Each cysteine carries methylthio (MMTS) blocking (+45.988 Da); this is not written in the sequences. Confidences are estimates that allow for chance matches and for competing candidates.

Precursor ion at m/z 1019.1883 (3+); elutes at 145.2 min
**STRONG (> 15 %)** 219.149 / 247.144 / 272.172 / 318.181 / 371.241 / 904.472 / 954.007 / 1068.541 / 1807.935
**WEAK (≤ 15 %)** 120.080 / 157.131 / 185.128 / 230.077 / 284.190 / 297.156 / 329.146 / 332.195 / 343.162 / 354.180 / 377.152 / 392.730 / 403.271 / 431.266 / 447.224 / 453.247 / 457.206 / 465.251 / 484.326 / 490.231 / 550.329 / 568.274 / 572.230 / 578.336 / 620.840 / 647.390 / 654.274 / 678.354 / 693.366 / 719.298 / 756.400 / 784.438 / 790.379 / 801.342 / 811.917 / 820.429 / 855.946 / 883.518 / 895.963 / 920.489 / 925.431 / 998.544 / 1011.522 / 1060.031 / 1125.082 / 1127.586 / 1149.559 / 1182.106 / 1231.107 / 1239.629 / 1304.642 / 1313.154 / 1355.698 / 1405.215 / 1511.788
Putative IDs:
#1 FVALFDNLNDVPAQGVDLEDVHYIVPR, high, 99%
Modified residues: none
Calculated monoisotopic mass: 3054.5451 Da
Mass error: -0.7 ppm
Intensity explained: 93%
Protein: Profilin (HPBE_LOCUS5595, A0A183FG55)
Taxon: Heligmosomoides polygyrus
Peak labels:
mz,ion
272.172,y(2)
371.241,y(3)
484.326,y(4)
647.390,y(5)
392.730,y(6)(2+)
883.518,y(7)
998.544,y(8)
1127.586,y(9)
620.840,y(10)(2+)
1355.698,y(11)
678.354,y(11)(2+)
1511.788,y(13)
756.400,y(13)(2+)
820.429,y(14)(2+)
855.946,y(15)(2+)
1807.935,y(16)
904.472,y(16)(2+)
954.007,y(17)(2+)
1011.522,y(18)(2+)
1068.541,y(19)(2+)
1125.082,y(20)(2+)
1182.106,y(21)(2+)
1239.629,y(22)(2+)
1313.154,y(23)(2+)
1405.215,y(25)(2+)
247.144,b(2)
318.181,b(3)
431.266,b(4)
578.336,b(5)
693.366,b(6)
920.489,b(8)
1149.559,b(10)
811.917,y(14)-17(2+)
895.963,y(16)-17(2+)
1060.031,y(19)-17(2+)
1231.107,y(22)-17(2+)
1304.642,y(23)-17(2+)
790.379,b(7)-17
219.149,a(2)
403.271,a(4)
185.128,internal-AL
230.077,internal-DN
297.156,internal-PAQ
329.146,internal-NDV
332.195,internal-ALF
343.162,internal-DNL
354.180,internal-PAQG
447.224,internal-ALFD
453.247,internal-PAQGV
457.206,internal-DNLN
490.231,internal-LFDN
568.274,internal-PAQGVD
120.080,F immonium

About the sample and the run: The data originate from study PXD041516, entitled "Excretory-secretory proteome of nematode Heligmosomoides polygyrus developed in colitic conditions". Source species: Heligmosomoides polygyrus bakeri. Recorded for this sample: material: excretory-secretory products; time: L4 stage (6 days post infection). The digestion used trypsin. Analysis was carried out on LTQ Orbitrap Elite.